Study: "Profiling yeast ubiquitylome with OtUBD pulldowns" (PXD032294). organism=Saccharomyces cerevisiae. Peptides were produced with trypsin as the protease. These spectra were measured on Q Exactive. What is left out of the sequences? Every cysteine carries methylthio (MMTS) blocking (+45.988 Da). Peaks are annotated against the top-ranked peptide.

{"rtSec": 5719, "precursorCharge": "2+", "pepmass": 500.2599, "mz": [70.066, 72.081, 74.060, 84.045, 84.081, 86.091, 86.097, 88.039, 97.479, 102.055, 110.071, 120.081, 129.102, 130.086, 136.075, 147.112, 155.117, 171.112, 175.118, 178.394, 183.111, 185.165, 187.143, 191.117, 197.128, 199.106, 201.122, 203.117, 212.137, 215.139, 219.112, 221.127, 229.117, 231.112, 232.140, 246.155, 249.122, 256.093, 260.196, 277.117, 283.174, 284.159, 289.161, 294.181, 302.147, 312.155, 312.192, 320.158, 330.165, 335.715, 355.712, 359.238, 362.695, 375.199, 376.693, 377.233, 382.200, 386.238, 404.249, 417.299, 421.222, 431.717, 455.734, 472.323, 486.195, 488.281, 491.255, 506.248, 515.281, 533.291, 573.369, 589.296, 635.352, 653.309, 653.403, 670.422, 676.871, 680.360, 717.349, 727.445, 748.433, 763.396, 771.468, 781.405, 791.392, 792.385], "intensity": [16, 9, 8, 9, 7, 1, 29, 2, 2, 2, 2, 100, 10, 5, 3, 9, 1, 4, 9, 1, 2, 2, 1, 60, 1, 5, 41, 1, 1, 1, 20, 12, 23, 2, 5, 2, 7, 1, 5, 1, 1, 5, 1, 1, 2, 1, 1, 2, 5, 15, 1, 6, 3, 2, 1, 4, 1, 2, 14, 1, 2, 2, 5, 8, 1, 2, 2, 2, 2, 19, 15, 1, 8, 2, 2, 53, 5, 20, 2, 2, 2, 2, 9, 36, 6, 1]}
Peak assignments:
ion	m/z
y1	147.112
y2	260.196
y4	404.249
y5	533.291
y6	680.360
y7	781.405
b2	219.112
b3	320.158
y1-H2O	129.102
y1-NH3	130.086
y4-H2O	386.238
y5-H2O	515.281
y7-H2O	763.396
y7-H2O^2+	382.200
y8-H2O^2+	455.734
b3-H2O	302.147
a2	191.117
parent-H2O^2+	491.255
internal SL-H2O	183.111
internal SL	201.122
internal FT-CO	221.127
internal FT-H2O	231.112
internal FT	249.122
internal FE	277.117
imm. T	74.060
imm. E-H2O	84.045
imm. K-NH3	84.081
imm. L/I	86.097
imm. E	102.055
imm. F	120.081
Best match: AFTFEGSLK
Reliability: 0.99
Runners-up: none
Modified residues: none; Elemental formula: C47H70N10O14; Theoretical neutral mass: 998.5073 Da; Mass error: -2.0 ppm; Share of listed intensity explained: 62%; Backbone bonds with an ion: 6 of 8; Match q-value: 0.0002; Protein match: Alanine/arginine aminopeptidase (AAP1, P37898); Measured neutral mass: 998.505 Da; Order not shown by the fragments: A1-F2, G6-S7
Likely interfering peptide: FPDRHVIFLAER, charge 3, m/z 500.61; its peaks: y1 175.118, y3 375.199, y4 488.281, y5 635.352, b5 653.309, y6 748.433